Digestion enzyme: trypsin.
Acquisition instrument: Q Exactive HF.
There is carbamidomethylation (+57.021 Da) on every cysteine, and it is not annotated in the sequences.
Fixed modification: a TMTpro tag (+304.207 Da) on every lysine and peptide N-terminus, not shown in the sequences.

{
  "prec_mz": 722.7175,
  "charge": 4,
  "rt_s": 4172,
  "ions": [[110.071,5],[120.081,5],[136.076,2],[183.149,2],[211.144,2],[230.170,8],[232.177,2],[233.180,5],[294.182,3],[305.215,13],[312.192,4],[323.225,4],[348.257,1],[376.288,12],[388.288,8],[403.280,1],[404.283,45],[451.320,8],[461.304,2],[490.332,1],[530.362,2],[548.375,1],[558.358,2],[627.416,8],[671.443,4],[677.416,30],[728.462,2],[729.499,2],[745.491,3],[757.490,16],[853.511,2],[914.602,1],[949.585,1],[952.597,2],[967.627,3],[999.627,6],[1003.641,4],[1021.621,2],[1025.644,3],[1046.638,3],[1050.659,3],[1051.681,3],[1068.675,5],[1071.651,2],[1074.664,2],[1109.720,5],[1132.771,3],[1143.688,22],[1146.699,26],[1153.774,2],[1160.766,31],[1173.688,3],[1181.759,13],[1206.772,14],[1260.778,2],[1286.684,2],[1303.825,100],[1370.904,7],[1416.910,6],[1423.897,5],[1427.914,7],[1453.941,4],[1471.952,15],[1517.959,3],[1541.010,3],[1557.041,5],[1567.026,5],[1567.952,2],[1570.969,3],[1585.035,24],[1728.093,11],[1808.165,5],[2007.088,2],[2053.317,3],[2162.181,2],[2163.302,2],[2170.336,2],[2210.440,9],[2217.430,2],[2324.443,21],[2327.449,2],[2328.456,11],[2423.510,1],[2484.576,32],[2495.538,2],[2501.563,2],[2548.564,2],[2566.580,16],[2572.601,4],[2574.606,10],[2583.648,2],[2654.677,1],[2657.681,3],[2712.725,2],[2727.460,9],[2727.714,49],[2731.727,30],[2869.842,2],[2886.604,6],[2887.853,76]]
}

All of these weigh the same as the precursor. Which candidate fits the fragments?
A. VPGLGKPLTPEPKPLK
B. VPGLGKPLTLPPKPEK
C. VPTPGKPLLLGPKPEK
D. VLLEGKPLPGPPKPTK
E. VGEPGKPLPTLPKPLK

Best fit: B

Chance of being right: 0.99
Fragment annotation:
mz,ion
451.320,y1
677.416,y3
1109.720,y4
1206.772,y5
1303.825,y6
1416.910,y7
1517.959,y8
1728.093,y10
2217.430,y12
2484.576,y15
404.283,b1
558.358,b3
671.443,b4
728.462,b5
1160.766,b6
1370.904,b8
1471.952,b9
1585.035,b10
1453.941,b9-H2O
1567.026,b10-H2O
376.288,a1
530.362,a3
1132.771,a6
1557.041,a10
2887.853,precursor
183.149,internal-PL-CO
211.144,internal-PL
294.182,internal-PLT-H2O
312.192,internal-PLT
490.332,internal-GK
627.416,internal-PPK
757.490,internal-PGLGK
853.511,internal-PPKPE
305.215,intact tag